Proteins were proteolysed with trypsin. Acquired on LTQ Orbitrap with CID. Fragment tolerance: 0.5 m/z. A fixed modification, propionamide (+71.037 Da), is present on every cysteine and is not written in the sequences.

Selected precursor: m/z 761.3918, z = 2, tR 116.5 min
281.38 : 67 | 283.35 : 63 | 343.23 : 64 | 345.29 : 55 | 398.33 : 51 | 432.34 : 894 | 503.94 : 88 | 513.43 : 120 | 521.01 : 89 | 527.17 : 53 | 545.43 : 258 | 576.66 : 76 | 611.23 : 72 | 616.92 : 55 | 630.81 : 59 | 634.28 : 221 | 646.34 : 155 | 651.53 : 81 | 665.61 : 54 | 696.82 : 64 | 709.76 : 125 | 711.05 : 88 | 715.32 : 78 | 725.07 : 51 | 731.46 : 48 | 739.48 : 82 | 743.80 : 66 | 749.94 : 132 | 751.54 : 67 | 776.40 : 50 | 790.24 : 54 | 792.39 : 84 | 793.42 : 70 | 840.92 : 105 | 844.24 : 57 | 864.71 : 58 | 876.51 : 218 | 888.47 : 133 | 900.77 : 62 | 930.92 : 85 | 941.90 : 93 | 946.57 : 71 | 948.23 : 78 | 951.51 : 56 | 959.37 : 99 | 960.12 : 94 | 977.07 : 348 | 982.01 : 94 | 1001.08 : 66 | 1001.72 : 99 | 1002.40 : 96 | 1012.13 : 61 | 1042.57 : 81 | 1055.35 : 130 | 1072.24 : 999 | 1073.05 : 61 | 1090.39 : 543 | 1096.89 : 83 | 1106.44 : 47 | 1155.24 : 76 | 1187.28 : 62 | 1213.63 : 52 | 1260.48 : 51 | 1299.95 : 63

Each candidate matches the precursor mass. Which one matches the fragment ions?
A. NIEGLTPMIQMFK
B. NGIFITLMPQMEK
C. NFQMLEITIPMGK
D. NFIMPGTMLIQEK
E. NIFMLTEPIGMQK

NFQMLEITIPMGK, labeled C.

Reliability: 0.99
Identified fragments: 432.34: y4; 521.01: b4; 545.43: y5; 630.81: y11++; 634.28: b5; 646.34: y6; 876.51: b7; 888.47: y8; 959.37: b8-H2O; 1001.72: y9; 1090.39: b9